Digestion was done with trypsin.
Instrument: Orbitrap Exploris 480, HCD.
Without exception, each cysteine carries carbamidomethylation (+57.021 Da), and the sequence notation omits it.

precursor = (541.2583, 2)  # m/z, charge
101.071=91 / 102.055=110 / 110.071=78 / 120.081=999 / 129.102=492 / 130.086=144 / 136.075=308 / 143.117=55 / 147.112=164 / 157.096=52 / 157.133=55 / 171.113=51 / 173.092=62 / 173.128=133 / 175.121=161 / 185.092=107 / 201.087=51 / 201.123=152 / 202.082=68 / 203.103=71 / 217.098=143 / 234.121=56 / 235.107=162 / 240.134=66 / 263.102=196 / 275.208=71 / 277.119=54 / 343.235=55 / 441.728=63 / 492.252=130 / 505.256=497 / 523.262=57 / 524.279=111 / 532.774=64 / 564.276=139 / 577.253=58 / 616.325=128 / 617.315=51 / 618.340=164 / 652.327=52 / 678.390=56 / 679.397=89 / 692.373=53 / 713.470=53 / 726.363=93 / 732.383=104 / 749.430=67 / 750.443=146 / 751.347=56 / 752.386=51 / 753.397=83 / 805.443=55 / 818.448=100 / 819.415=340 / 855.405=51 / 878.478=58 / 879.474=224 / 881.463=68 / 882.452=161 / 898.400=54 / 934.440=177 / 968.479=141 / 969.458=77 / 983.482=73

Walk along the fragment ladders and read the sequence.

For precursor m/z 541.2583 and charge 2+: neutral mass 1080.502 Da.

In the y series, reading runs from the C-terminus and begins at water plus a proton (19.018):
y1 175.121: +156.103 = R
y ion 505.256: +330.135 = a stretch that the mass alone does not identify
y ion 618.340: +113.084 = L/I
y ion 732.383: +114.043 = N
y ion 819.415: +87.032 = S
y ion 934.440: +115.025 = D
Remaining mass between the last y ion and MH+: 147.07 = F

Combined: FDSNL<330.135>R. These steps give only the mass of each gap. L is written for L/I.

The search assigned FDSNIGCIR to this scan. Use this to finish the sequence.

330.135 = GC[+57.0215]I (calculated 330.136)
The whole peptide comes to 1080.502 Da, against 1080.502 measured.

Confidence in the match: 99%
Labelled peaks:
120.081 immonium F
505.256 y4
819.415 y7
263.102 b2
934.440 y8
618.340 y5
235.107 a2
175.121 y1
732.383 y6